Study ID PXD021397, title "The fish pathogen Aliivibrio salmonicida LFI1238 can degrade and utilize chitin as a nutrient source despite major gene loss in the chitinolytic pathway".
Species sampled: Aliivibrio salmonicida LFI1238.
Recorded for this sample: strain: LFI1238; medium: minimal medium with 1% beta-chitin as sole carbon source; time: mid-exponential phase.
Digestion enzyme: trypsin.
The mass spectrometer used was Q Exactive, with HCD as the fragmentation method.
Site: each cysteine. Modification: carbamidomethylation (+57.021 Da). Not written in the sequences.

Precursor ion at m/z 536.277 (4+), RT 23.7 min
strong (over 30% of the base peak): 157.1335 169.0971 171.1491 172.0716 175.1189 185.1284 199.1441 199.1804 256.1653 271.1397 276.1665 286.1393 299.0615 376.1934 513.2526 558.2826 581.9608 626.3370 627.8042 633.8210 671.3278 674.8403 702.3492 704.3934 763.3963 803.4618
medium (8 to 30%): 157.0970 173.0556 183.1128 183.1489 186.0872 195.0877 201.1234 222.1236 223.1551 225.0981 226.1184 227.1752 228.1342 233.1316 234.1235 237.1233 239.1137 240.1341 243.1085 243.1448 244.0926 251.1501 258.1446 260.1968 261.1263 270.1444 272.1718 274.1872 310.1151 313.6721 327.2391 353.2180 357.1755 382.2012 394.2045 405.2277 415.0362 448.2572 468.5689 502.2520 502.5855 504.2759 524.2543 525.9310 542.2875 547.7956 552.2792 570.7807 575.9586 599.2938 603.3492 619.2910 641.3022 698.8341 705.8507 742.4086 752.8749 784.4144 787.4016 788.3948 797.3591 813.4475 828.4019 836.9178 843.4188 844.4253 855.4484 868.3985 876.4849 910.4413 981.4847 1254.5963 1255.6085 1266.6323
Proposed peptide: GDIIAPATHGDAFIHLHSNR, probability 0.99
Modified residues: none
Monoisotopic mass: 2141.0766 Da
Intensity explained: 35%
Backbone bonds with an ion: 14 of 19
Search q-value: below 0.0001
From protein: Dyp-type peroxidase (VSAL_I2360, B6EJR3)
Protein positions: 85-104
Species: Aliivibrio salmonicida
Residues the ladder does not order: G1-D2, H9-D11, A12-F13, S18-N19
Marked peaks:
y1	175.12
y3	376.19
y4	513.25
y5	626.34
y5++	313.67
y6	763.40
y6++	382.20
y7	876.48
y9++	547.80
y12++	702.35
y12+++	468.57
y13++	752.87
y13+++	502.25
y14++	788.39
y14+++	525.93
y15++	836.92
y15+++	558.28
y16+++	581.96
b2	173.06
b3	286.14
y15-NH3++	828.40
a3	258.14
APA internal	240.13
GDA internal	244.09
PAT internal	270.14
HGD internal	310.12
IAPA internal	353.22
y13+++ 13C	502.59
Looks chimeric with: VVGVGGGGGNAIEHMVR/3 at m/z 536.95, with b2 199.14, b3 256.17, y2 274.19, y3 405.23, y4 542.29, y5 671.33, y6 784.41, y7 855.45, y13 1254.60